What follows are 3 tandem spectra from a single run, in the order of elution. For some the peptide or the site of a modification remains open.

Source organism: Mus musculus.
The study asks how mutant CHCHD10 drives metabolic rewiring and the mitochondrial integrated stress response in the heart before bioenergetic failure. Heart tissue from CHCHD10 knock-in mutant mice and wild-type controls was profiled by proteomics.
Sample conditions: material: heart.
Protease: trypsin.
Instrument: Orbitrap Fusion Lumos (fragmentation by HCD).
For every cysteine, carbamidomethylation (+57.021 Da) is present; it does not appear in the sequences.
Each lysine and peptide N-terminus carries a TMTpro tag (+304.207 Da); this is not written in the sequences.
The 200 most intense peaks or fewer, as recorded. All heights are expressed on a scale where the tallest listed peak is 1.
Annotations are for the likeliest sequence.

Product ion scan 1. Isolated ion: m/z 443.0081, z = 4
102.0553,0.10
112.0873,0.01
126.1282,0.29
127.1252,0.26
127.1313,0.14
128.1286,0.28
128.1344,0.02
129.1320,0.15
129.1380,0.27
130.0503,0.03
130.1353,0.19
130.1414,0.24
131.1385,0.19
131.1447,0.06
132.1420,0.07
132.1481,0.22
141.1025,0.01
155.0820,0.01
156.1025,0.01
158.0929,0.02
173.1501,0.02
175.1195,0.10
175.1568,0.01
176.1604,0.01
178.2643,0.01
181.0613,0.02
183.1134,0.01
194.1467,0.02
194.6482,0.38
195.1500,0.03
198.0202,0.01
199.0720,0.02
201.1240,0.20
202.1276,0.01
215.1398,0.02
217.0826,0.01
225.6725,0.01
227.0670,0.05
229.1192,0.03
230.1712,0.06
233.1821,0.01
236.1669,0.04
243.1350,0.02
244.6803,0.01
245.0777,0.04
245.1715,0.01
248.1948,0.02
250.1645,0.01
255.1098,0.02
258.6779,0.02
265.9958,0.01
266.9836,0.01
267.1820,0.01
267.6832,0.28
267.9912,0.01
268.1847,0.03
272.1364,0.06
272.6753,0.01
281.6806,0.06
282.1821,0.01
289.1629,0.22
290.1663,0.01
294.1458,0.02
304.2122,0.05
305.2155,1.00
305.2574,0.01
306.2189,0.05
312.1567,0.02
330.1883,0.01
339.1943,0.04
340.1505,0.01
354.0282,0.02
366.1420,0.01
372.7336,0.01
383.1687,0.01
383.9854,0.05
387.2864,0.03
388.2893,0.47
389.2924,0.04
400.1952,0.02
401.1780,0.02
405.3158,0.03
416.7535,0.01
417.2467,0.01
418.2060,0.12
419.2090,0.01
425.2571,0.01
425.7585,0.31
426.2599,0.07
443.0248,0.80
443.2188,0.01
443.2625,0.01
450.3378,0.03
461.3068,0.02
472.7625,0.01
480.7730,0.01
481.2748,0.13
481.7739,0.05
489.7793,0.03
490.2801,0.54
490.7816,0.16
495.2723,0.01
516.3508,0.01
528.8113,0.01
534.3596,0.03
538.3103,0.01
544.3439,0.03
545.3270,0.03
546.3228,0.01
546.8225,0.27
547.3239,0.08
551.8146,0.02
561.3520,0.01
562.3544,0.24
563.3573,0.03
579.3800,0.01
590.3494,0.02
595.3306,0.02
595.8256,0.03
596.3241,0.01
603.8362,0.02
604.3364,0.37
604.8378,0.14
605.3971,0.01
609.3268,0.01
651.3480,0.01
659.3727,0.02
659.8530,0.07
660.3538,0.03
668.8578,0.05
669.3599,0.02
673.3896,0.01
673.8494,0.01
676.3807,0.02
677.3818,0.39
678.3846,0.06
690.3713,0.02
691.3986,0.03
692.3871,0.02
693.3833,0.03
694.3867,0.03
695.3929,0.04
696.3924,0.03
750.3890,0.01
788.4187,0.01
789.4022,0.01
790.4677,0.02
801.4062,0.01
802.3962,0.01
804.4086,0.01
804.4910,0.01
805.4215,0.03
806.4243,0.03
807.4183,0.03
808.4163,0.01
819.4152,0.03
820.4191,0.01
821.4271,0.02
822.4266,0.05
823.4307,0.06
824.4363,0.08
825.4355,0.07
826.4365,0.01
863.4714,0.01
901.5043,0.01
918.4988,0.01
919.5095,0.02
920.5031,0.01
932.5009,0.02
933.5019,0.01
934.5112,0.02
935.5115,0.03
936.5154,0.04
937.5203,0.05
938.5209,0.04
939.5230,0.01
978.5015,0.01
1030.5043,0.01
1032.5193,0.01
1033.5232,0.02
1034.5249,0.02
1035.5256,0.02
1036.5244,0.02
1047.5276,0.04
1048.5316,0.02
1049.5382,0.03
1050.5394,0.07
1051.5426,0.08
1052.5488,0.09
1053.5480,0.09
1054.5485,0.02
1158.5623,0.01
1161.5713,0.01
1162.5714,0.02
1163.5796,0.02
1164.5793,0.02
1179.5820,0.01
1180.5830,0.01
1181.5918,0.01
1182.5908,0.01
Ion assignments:
490.2801 y5 2+
546.8225 y6 2+ +L
604.3364 y7 2+ +D
562.3544 b3 +VAS
677.3818 b4 +D
790.4677 b5 +L
595.3306 b8 2+ +DRQ
659.8530 b9 2+ +E
281.6806 y2-H2O 2+
691.3986 y3-NH3
481.2748 y5-H2O 2+
538.3103 y6-NH3 2+
595.8256 y7-NH3 2+
544.3439 b3-H2O
659.3727 b4-H2O
534.3596 a3
400.1952 int. DRQ
102.0553 imm. E
112.0873 imm. R-NH3
305.2155 whole tag
126.1282 reporter ion
127.1252 reporter ion
127.1313 reporter ion
128.1286 reporter ion
128.1344 reporter ion
129.1320 reporter ion
129.1380 reporter ion
130.1353 reporter ion
130.1414 reporter ion
131.1385 reporter ion
131.1447 reporter ion
132.1420 reporter ion
132.1481 reporter ion
282.1821 y2-H2O 2+ isotope
306.2189 whole tag isotope
481.7739 y5-H2O 2+ isotope
490.7816 y5 2+ isotope
547.3239 y6 2+ isotope
563.3573 b3 isotope
596.3241 y7-NH3 2+ isotope
604.8378 y7 2+ isotope
660.3538 b9 2+ isotope
678.3846 b4 isotope
Putative peptide: VASDLDRQEK
Posterior probability: 98%
Precursor error: +3.2 ppm

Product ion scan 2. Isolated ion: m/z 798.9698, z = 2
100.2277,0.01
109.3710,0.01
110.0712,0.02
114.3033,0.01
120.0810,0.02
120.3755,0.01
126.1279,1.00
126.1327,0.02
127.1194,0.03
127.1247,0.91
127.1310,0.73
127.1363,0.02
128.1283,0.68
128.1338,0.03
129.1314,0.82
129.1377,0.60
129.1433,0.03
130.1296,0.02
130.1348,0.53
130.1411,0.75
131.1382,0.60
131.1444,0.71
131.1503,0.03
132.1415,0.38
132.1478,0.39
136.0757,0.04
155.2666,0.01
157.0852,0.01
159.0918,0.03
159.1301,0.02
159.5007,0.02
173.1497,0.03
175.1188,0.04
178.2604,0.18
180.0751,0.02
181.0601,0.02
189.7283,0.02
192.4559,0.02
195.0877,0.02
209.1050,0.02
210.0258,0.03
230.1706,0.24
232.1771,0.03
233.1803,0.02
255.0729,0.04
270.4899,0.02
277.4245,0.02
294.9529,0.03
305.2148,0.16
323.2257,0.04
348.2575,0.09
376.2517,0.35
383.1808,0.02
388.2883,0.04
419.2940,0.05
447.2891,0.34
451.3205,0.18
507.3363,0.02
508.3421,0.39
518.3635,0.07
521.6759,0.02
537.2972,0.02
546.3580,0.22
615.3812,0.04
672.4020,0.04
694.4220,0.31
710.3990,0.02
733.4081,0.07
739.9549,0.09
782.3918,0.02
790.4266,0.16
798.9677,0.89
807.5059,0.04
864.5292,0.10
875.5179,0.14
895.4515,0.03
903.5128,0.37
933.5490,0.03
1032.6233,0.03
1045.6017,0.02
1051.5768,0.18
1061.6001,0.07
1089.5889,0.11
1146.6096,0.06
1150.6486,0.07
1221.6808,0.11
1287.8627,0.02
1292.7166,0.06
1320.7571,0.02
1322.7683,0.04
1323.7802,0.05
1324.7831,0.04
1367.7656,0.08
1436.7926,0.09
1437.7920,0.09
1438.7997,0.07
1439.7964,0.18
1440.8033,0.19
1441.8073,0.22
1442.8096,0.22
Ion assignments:
451.3205 y1 +K
1051.5768 y7
1150.6486 y8 +V
1221.6808 y9 +A
376.2517 b1 +A
447.2891 b2 +A
546.3580 b3 +V
1146.6096 b9
615.3812 b4-H2O
348.2575 a1
419.2940 a2
518.3635 a3
798.9677 p 2+
305.2148 whole tag
126.1279 reporter ion
126.1327 reporter ion
127.1194 reporter ion
127.1247 reporter ion
127.1310 reporter ion
127.1363 reporter ion
128.1283 reporter ion
128.1338 reporter ion
129.1314 reporter ion
129.1377 reporter ion
129.1433 reporter ion
130.1296 reporter ion
130.1348 reporter ion
130.1411 reporter ion
131.1382 reporter ion
131.1444 reporter ion
131.1503 reporter ion
132.1415 reporter ion
132.1478 reporter ion
Putative peptide: AAVSDAMVPK
Posterior probability: 25%
Competing matches: another sequence or form, probability 75%

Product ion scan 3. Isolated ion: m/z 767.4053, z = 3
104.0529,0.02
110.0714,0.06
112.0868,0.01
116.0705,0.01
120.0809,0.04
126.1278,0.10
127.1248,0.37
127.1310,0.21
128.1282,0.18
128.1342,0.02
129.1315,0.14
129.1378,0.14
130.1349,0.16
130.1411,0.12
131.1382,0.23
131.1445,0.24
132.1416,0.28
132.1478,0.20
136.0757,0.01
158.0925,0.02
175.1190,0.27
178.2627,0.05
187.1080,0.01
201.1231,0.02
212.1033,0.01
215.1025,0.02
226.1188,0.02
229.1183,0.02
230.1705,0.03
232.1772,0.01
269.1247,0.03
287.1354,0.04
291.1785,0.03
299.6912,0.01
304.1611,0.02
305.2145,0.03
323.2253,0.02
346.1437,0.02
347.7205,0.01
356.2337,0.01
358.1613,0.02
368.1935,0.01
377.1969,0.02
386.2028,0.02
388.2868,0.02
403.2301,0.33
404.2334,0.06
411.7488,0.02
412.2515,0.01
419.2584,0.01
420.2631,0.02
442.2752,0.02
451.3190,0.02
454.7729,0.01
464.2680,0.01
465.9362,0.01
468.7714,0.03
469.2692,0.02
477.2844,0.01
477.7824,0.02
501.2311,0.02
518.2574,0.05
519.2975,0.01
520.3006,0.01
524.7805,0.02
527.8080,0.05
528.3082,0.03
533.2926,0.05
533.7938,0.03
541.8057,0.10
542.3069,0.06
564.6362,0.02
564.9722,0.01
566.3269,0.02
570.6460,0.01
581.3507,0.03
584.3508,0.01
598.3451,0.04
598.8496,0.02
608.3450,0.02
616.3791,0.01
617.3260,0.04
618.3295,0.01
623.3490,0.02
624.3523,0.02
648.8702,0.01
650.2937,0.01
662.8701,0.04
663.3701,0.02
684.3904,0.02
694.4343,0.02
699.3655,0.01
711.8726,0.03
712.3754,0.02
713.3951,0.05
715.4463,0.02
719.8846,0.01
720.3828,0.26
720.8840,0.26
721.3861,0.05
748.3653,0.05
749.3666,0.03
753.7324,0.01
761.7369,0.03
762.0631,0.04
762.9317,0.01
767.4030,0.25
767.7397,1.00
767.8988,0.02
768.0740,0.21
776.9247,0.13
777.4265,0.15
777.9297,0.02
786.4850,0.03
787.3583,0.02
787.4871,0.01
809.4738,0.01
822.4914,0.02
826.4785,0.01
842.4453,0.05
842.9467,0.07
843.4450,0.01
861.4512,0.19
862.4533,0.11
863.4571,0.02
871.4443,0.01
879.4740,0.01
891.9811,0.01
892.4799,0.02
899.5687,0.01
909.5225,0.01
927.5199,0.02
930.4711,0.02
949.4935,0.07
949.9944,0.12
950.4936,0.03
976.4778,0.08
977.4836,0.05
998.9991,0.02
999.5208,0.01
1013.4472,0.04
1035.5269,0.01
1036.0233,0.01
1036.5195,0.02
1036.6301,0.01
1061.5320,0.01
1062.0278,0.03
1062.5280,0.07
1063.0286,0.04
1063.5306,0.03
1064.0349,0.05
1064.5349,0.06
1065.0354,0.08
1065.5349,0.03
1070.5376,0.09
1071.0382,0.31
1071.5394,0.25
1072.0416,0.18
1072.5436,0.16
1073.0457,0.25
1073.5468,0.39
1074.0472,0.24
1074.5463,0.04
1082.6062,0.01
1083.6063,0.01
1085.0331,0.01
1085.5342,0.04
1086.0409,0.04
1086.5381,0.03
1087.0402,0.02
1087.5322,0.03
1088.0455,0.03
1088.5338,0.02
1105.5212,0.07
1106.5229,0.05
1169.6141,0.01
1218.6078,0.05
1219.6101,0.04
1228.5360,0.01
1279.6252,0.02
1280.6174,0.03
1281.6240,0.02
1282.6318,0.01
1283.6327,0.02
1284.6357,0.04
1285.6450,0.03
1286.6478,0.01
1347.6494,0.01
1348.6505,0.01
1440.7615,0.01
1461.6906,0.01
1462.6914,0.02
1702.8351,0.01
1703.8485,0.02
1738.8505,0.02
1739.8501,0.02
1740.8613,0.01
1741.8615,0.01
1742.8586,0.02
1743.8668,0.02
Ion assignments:
175.1190 y1 +R
304.1611 y2 +E
403.2301 y3 +V
518.2574 y4 +D
617.3260 y5 +V
748.3653 y6 +M
861.4512 y7 +L
976.4778 y8 +D
1105.5212 y9 +E
1218.6078 y10 +I
1347.6494 y11 +E
1461.6906 y12 +N
1702.8351 y14 +LQ
442.2752 b1 +H
299.6912 b2 2+ +R
356.2337 b3 2+ +L
420.2631 b4 2+ +Q
477.2844 b5 2+ +N
1082.6062 b6 +E
541.8057 b6 2+
598.3451 b7 2+ +I
662.8701 b8 2+ +E
720.3828 b9 2+ +D
776.9247 b10 2+ +L
842.4453 b11 2+ +M
891.9811 b12 2+ +V
949.4935 b13 2+ +D
158.0925 y1-NH3
287.1354 y2-NH3
386.2028 y3-NH3
501.2311 y4-NH3
581.3507 b2-NH3
291.1785 b2-NH3 2+
694.4343 b3-NH3
347.7205 b3-NH3 2+
822.4914 b4-NH3
411.7488 b4-NH3 2+
468.7714 b5-NH3 2+
533.2926 b6-NH3 2+
711.8726 b9-NH3 2+
761.7369 p-NH3 3+
767.4030 p 3+
187.1080 int. VD-CO
201.1231 int. DL-CO
215.1025 int. VD
229.1183 int. DL
346.1437 int. MVD
358.1613 int. IED
104.0529 imm. M
110.0714 imm. H
112.0868 imm. R-NH3
305.2145 whole tag
126.1278 reporter ion
127.1248 reporter ion
127.1310 reporter ion
128.1282 reporter ion
128.1342 reporter ion
129.1315 reporter ion
129.1378 reporter ion
130.1349 reporter ion
130.1411 reporter ion
131.1382 reporter ion
131.1445 reporter ion
132.1416 reporter ion
132.1478 reporter ion
404.2334 y3 isotope
412.2515 b4-NH3 2+ isotope
469.2692 b5-NH3 2+ isotope
477.7824 b5 2+ isotope
533.7938 b6-NH3 2+ isotope
542.3069 b6 2+ isotope
598.8496 b7 2+ isotope
618.3295 y5 isotope
663.3701 b8 2+ isotope
712.3754 b9-NH3 2+ isotope
720.8840 b9 2+ isotope
721.3861 b9 2+ 2nd isotope
749.3666 y6 isotope
777.4265 b10 2+ isotope
777.9297 b10 2+ 2nd isotope
842.9467 b11 2+ isotope
843.4450 b11 2+ 2nd isotope
862.4533 y7 isotope
863.4571 y7 2nd isotope
892.4799 b12 2+ isotope
949.9944 b13 2+ isotope
950.4936 b13 2+ 2nd isotope
977.4836 y8 isotope
1083.6063 b6 isotope
1106.5229 y9 isotope
1219.6101 y10 isotope
1348.6505 y11 isotope
1462.6914 y12 isotope
1703.8485 y14 isotope
Putative peptide: HRLQNEIEDLMVDVER
Posterior probability: 99%
Precursor error: +1.1 ppm